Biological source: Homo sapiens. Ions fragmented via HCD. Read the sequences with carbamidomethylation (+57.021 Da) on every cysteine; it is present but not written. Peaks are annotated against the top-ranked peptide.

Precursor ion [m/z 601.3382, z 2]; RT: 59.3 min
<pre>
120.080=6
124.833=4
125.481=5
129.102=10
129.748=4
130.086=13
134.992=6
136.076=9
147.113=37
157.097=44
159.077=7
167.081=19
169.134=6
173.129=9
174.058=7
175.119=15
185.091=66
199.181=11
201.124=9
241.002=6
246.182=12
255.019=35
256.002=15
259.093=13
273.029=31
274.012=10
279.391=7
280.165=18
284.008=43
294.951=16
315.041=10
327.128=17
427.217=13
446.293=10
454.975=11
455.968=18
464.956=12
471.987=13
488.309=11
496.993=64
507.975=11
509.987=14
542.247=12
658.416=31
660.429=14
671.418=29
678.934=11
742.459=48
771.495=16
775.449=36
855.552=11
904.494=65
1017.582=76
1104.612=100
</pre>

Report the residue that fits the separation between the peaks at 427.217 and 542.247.
A difference of 115.030 is observed; it matches aspartate (D), residue mass 115.027.

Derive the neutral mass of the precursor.
1200.662 Da, where the mass equals 2 times (m/z − 1.00728).

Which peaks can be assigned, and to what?
147.11 y1 +K, 246.18 y2 +V, 446.29 y4 +SL, 660.43 y6 +TL, 775.45 y7 +D, 904.49 y8 +E, 1017.58 y9 +L, 1104.61 y10 +S, 185.09 b2 +PS, 427.22 b4 +LE, 542.25 b5 +D, 129.10 y1-18, 130.09 y1-17, 167.08 b2-18, 280.17 b3-18, 157.10 a2, 173.13 internal SL-28, 201.12 internal SL

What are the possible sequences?
1. PSLEDTLSLVK, probability 0.99

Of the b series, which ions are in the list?
b2, b4 and b5.

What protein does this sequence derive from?
tRNA-dihydrouridine(20) synthase [NAD(P)+]-like (DUS2, Q9NX74), residues 160 to 170.

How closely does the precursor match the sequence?
The calculated m/z equals 601.3374; accordingly, the error equals +1.4 ppm.

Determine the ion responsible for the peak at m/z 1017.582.
That peak, m/z 1017.582, is y9: the last 9 residues (LEDTLSLVK), charge 1+.